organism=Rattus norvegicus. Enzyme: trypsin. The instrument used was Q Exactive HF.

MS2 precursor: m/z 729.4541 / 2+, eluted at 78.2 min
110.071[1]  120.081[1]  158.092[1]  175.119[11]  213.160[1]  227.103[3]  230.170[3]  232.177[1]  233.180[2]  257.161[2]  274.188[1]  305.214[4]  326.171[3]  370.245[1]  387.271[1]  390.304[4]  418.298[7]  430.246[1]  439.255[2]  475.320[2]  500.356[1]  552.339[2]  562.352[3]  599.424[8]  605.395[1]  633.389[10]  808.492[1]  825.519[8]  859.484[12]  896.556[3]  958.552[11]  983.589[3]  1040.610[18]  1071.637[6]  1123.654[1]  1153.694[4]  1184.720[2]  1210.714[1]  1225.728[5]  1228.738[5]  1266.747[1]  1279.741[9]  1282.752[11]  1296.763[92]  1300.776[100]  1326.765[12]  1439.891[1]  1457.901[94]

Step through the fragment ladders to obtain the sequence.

Precursor record: m/z 729.4541 | charge 2+ | neutral mass 1456.894 Da.

y ladder from the C-terminus, baseline water + proton = 19.018:
y1 175.119: +156.101 = R
y2 274.188: +99.069 = V
y3 387.271: +113.083 = L/I
y4 500.356: +113.085 = L/I
y5 599.424: +99.068 = V
y7 825.519: +226.095 = a gap consistent with E + P
y8 896.556: +71.037 = A
y9 983.589: +87.033 = S
y10 1040.610: +57.021 = G
Interval from the last y ion to the full peptide (MH+): 417.29 = L/I with the terminal +304.21

b series, reading in from the N-terminus, initial value a proton (1.007):
b1 418.298: +417.291 = L/I with the terminal +304.21
b2 475.320: +57.022 = G
b3 562.352: +87.032 = S
b4 633.389: +71.037 = A
b6 859.484: +226.095 = a gap consistent with E + P
b7 958.552: +99.068 = V
b8 1071.637: +113.085 = L/I
b9 1184.720: +113.083 = L/I
Taking water and the last b ion from MH+ leaves 255.17 = a gap consistent with R + V

Reading, N- to C-terminus: (+304.21)-LGSA<gap 226.095>VLLVR (unresolved stretches are given as masses). L stands for leucine or isoleucine, which have the same mass.

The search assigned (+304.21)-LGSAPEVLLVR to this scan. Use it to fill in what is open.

226.095 Da is PE, whose residues add up to 226.095.
Peptide mass: 1456.894 Da (calculated).

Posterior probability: 99%
Fragment annotation:
ion	m/z
y1-NH3	158.09
y1	175.12
y2-NH3	257.16
y2	274.19
cleaved tag	305.21
int(PEV)	326.17
y3-NH3	370.25
y3	387.27
a1	390.30
b1	418.30
int(PEVL)	439.26
b2	475.32
y4	500.36
int(PEVLL)	552.34
b3	562.35
y5	599.42
a4	605.40
b4	633.39
y7-NH3	808.49
y7	825.52
b6	859.48
y8	896.56
b7	958.55
y9	983.59
y10	1040.61
b8	1071.64
b9	1184.72
precursor	1457.90